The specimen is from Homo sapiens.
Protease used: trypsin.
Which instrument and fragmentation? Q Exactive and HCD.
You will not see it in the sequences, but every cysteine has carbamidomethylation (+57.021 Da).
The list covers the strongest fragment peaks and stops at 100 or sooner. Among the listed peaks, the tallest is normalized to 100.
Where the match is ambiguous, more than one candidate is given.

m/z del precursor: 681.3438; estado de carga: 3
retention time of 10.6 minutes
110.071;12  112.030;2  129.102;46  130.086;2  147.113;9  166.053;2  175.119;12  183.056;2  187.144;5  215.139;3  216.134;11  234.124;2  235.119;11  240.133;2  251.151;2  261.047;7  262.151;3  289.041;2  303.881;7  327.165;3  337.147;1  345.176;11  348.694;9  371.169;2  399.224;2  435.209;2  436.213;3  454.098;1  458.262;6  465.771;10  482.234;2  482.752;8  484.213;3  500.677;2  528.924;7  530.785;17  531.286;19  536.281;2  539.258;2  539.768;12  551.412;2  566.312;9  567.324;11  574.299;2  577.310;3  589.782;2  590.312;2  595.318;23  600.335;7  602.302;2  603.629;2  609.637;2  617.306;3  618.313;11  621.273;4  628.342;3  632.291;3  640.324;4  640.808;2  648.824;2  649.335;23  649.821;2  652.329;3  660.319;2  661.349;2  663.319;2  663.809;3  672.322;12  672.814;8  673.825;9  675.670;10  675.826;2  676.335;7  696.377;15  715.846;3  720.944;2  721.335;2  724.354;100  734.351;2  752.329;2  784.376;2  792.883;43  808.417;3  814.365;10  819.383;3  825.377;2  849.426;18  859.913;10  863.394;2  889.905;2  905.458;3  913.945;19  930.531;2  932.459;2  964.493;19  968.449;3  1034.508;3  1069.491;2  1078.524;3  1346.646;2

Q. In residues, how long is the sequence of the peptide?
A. It has 18 residues.

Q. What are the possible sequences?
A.
* SKELHPDRDPGNPSLHSR - 0.99

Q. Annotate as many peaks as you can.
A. 724.354 = y13²⁺, 792.883 = y14²⁺, 595.318 = b5, 913.945 = y16²⁺, 964.493 = y9, 849.426 = y15²⁺, 696.377 = y6, 175.119 = y1, 110.071 = immonium H, 539.768 = b9²⁺, 235.119 = internal-HP, 618.313 = y11²⁺, 345.176 = b3, 567.324 = a5, 216.134 = b2, 675.670 = precursor-NH3³⁺, 348.694 = y6²⁺, 673.825 = b12²⁺, 482.752 = y9²⁺, 458.262 = b4, 1078.524 = b9, 484.213 = internal-PDRD, 327.165 = b3-H2O, 577.310 = b5-H2O, 262.151 = y2, 715.846 = y13-NH3²⁺, 652.329 = y17³⁺, 251.151 = internal-LH, 1346.646 = b12, 609.637 = y16³⁺, 675.826 = y12²⁺, 784.376 = y14-NH3²⁺